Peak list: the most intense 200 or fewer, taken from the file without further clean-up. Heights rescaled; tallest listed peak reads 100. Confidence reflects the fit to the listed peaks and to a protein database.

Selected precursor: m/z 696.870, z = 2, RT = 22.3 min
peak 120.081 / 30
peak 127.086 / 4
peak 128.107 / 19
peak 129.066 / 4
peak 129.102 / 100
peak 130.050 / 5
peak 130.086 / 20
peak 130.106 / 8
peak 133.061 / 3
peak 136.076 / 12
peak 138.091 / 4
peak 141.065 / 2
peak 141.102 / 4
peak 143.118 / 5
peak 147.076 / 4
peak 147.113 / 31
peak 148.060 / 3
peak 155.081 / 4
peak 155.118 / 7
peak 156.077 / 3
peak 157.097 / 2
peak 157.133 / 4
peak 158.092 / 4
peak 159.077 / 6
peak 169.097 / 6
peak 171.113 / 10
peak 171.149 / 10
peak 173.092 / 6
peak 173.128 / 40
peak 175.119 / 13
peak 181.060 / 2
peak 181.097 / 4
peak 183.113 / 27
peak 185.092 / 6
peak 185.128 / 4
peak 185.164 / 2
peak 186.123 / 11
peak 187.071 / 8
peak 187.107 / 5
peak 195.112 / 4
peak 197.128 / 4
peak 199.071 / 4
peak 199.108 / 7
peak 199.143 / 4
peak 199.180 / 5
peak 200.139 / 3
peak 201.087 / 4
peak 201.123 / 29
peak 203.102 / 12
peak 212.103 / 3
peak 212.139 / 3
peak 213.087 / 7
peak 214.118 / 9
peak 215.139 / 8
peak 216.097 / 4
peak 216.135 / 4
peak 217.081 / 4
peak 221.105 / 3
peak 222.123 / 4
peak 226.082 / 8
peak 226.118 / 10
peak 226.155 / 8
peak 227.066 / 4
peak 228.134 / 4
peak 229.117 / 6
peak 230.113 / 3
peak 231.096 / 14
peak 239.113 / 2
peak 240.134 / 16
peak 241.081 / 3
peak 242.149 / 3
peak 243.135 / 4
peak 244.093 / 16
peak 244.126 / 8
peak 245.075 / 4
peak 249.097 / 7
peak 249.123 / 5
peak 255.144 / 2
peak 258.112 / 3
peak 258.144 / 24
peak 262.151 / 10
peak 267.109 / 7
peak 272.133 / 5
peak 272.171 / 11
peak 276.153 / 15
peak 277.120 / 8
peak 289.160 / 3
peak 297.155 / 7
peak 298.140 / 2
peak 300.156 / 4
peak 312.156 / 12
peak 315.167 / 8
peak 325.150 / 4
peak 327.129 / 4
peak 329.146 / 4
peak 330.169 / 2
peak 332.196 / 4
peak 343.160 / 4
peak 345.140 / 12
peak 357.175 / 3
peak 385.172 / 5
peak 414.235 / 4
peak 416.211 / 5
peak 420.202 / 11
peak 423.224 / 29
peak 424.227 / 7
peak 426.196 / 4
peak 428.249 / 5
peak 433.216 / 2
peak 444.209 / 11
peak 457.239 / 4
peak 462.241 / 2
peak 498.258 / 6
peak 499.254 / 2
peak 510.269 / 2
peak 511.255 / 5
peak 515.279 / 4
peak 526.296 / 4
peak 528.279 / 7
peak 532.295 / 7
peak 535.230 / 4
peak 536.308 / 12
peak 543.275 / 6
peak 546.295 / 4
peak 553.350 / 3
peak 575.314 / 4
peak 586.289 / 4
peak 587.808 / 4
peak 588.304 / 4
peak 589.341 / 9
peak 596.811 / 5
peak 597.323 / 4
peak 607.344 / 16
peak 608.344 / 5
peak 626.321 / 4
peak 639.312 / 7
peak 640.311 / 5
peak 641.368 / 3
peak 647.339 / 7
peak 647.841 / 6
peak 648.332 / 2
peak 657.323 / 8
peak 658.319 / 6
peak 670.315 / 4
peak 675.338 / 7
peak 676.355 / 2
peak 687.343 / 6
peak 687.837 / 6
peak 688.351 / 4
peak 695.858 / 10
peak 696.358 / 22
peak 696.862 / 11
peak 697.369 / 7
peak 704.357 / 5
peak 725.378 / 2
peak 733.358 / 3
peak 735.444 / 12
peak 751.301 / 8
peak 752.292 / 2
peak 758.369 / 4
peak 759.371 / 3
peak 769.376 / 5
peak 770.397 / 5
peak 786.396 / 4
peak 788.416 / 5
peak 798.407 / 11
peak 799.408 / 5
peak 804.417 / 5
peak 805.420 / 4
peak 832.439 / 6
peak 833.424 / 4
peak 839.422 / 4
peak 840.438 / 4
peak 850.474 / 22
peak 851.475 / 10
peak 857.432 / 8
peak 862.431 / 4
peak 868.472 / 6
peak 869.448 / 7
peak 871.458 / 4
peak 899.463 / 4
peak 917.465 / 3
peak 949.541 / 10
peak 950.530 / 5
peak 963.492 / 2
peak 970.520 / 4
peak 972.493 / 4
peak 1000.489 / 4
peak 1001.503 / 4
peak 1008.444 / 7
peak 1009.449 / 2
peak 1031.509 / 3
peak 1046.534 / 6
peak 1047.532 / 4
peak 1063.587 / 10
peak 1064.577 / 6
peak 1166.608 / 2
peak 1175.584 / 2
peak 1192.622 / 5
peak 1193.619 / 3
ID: VTENVDKAIFEK
Chance of being right: 99%
Molecular formula: C62H101N15O21 | Intensity explained: 45% | Backbone bonds with an ion: 11 of 11 | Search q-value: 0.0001 | Observed mass: 1391.725 Da | Specificity: one end was not made by the enzyme | Order not fixed by the main ion series: none
Peak identities: 129.10 is y1-H2O+, 173.13 is a2+, 147.11 is y1+, 120.08 is imm F, 201.12 is b2+, 423.22 is y3+, 183.11 is b2-H2O+, 258.14 is y2-H2O+, 850.47 is y7+, 130.09 is y1-NH3+, 607.34 is y5+, 276.15 is y2+, 345.14 is int(TEN), 735.44 is y6+, 536.31 is y4+, 312.16 is b3-H2O+, 444.21 is b4+, 1063.59 is y9+, 851.48 is y7+ iso1, 949.54 is y8+, 589.34 is y5-H2O+, 857.43 is b8+, 130.11 is y1-H2O+ iso1, 315.17 is int(DKA), 424.23 is y3+ iso1, 647.34 is y11++, 532.30 is y9++, 1046.53 is y9-NH3+, 647.84 is y11++ iso1, 543.28 is b5+, 1192.62 is y10+, 428.25 is int(DKAI), 608.34 is y5+ iso1, 416.21 is a4+, 596.81 is y10++, 769.38 is b7-NH3+, 588.30 is y10-NH3++, 325.15 is int(ENV-H2O), 343.16 is int(ENV), 839.42 is b8-H2O+, 332.20 is int(AIF), 426.20 is b4-H2O+, 786.40 is b7+, 1047.53 is y9-NH3+ iso1, 327.13 is int(TEN-H2O), 329.15 is int(NVD), 515.28 is a5+, 457.24 is int(NVDK), 587.81 is y10-H2O++, 414.24 is int(VDKA), 970.52 is b9+, 1193.62 is y10+ iso1, 1175.58 is y10-NH3+, 330.17 is b3+

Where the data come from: Recorded for this sample: organism: Alternaria alternata; material: resting conidia. The peptides result from digestion with trypsin. What were the spectra measured on? Q Exactive.